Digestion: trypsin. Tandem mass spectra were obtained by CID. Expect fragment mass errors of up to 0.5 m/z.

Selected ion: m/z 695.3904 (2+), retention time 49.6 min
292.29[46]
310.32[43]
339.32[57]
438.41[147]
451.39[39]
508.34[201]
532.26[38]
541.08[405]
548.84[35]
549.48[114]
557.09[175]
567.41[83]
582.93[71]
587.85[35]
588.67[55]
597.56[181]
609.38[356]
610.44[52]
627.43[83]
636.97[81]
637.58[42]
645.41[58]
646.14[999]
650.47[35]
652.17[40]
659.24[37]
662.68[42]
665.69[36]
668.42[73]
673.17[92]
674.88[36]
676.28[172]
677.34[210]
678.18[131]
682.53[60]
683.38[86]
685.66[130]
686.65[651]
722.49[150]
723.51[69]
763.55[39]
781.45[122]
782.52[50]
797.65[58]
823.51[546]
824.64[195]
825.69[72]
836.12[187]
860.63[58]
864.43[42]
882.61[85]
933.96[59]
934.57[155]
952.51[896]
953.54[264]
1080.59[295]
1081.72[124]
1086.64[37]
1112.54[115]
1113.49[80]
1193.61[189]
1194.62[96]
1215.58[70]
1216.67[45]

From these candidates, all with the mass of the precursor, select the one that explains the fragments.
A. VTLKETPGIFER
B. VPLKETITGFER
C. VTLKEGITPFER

The answer is B. Matched ions (b and y): 4 for A, 19 for B and 4 for C.

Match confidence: high
Peaks accounted for: 292.29 b3-H2O | 310.32 b3 | 438.41 b4 | 451.39 y3 | 508.34 y4 | 541.08 y9^2 | 549.48 b5-H2O | 567.41 b5 | 597.56 y10^2 | 609.38 y5 | 610.44 y5 13C | 636.97 y11-H2O^2 | 646.14 y11^2 | 650.47 b6-H2O | 668.42 b6 | 686.65 parent-H2O^2 | 722.49 y6 | 723.51 y6 13C | 763.55 b7-H2O | 781.45 b7 | 782.52 b7 13C | 823.51 y7 | 824.64 y7 13C | 882.61 b8 | 934.57 y8-H2O | 952.51 y8 | 953.54 y8 13C | 1080.59 y9 | 1081.72 y9 13C | 1086.64 b10 | 1193.61 y10 | 1194.62 y10 13C | 1215.58 b11 | 1216.67 b11 13C